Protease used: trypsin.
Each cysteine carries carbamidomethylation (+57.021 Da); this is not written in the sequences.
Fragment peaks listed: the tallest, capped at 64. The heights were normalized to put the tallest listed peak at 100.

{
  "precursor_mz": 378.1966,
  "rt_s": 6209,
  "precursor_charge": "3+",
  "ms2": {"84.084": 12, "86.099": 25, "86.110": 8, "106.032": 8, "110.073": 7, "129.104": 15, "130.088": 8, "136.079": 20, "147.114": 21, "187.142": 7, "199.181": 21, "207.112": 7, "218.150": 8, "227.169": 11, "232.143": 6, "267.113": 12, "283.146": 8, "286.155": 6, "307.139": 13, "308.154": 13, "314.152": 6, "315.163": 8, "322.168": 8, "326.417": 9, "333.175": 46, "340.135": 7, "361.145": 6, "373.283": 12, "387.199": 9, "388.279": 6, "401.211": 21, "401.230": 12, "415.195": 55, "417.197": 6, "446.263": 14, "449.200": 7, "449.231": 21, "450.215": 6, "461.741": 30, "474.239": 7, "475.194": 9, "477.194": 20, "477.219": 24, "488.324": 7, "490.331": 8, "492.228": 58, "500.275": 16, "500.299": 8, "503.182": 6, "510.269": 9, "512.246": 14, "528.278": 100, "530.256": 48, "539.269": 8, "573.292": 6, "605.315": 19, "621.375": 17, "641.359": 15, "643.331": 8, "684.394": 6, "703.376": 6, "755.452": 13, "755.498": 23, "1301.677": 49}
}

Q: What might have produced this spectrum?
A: REEILNACK (prob. 0.99)

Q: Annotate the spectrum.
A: y1 (147.114) | y2 (307.139) | y4 (492.228) | y5 (605.315) | b2 (286.155) | b3 (415.195) | b4 (528.278) | b5 (641.359) | y1-18 (129.104) | y1-17 (130.088) | y4-17 (475.194) | b4-18 (510.269) | a3 (387.199) | immonium L/I (86.099)

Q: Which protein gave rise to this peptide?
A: site-specific DNA-methyltransferase (adenine-specific) (AA973_06740, A0A1A9H9W2, Helicobacter pylori), residues 1046 to 1054 (other genes whose proteins hold it: 9).

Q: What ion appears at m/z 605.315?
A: At m/z 605.315: y5, corresponding to the last 5 residues (LNACK), charge 1+.

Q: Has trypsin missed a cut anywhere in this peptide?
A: No cut occurred after R1, so the count is 1.

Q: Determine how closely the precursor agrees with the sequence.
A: Calculated m/z 378.1975 implies an error of -2.4 ppm.